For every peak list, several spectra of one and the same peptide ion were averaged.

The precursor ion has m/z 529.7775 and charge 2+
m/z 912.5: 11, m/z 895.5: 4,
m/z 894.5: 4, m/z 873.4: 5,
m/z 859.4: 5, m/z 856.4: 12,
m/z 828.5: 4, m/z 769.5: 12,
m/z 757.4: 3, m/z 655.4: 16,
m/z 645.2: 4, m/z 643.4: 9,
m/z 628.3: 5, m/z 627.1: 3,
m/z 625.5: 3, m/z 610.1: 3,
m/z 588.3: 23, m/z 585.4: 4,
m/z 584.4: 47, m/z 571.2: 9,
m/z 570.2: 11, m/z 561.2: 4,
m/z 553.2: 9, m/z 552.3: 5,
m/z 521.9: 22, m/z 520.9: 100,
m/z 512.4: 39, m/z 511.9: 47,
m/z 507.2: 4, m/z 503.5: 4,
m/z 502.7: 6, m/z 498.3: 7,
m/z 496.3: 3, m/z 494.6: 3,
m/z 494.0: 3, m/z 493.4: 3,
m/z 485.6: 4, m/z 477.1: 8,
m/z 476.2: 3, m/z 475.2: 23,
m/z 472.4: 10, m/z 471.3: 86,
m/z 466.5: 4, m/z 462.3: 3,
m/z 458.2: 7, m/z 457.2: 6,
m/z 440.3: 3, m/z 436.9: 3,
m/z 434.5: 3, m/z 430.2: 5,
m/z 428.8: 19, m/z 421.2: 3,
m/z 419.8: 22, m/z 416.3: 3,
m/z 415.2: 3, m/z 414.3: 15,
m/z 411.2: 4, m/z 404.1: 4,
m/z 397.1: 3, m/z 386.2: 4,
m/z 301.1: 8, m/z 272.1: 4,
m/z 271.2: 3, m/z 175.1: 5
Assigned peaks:
414.3: y4
471.3: y5
584.4: y6
655.4: y7
769.5: y8
856.4: y9
428.8: y9²⁺
404.1: b4
475.2: b5
588.3: b6
912.5: b10
419.8: y9-H2O²⁺
272.1: b3-H2O
386.2: b4-H2O
457.2: b5-H2O
458.2: b5-NH3
570.2: b6-H2O
628.3: b7-NH3
894.5: b10-H2O
175.1: a2
520.9: precursor-H2O²⁺
415.2: y4 isotope
476.2: b5 isotope
585.4: y6 isotope
Candidate peptides:
  DSSNALGPGLK | secure, 99%
Calculated mass: 1057.5404 Da
Bond coverage: 7 of 10
Species: Schizosaccharomyces pombe
Order not fixed by the main ion series: D1-S2, P8-L10

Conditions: Organism: Schizosaccharomyces pombe. For these spectra the fragmentation method was CID. Fragment tolerance: 0.5 m/z.